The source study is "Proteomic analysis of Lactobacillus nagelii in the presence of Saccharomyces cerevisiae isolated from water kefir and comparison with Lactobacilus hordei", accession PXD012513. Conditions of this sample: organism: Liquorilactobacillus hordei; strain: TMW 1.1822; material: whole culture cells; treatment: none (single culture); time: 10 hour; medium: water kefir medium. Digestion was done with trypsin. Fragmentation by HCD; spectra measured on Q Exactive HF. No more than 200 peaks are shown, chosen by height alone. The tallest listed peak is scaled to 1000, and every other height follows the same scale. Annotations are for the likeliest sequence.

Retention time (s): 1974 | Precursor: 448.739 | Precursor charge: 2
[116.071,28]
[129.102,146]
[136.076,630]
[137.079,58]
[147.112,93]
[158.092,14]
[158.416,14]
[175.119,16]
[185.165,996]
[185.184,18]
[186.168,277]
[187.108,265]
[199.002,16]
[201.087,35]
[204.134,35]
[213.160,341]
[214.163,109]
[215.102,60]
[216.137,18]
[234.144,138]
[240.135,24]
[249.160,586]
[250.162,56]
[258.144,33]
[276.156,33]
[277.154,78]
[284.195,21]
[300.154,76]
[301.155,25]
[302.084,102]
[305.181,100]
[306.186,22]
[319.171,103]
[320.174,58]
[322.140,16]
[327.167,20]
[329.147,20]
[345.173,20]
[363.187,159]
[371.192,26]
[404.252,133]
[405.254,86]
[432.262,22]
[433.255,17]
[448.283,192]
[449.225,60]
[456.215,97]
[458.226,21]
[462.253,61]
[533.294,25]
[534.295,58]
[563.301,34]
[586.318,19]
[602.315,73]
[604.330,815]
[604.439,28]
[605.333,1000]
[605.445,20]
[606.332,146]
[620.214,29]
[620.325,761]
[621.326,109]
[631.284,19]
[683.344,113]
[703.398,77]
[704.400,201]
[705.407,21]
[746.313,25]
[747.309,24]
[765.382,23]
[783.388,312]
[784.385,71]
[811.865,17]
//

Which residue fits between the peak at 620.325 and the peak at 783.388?
Observed difference: 163.063. Matching residue: tyrosine (Y). Residue mass: 163.063.

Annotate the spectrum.
y1+ +K (147.112); y2+ +E (276.156); y3+ +S (363.187); y4+ +V (462.253); y5+ +T (563.301); y6+ +G (620.325); y7+ +Y (783.388); b2+ +LY (277.154); b5+ +GTV (534.295); y1-H2O+ (129.102); y2-H2O+ (258.144); y3-H2O+ (345.173); y6-H2O+ (602.315); y7-H2O+ (765.382); a2+ (249.160); internal-YGT (322.140); immonium Y (136.076); immonium Y isotope (137.079); a2+ isotope (250.162); y6+ isotope (621.326); y7+ isotope (784.385)

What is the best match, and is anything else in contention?
- LYGTVSEK [99%]

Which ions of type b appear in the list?
b2 and b5.

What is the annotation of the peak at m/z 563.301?
Ion y5+ is the peak at m/z 563.301: the last 5 residues (TVSEK), charge 1+.

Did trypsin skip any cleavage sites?
No.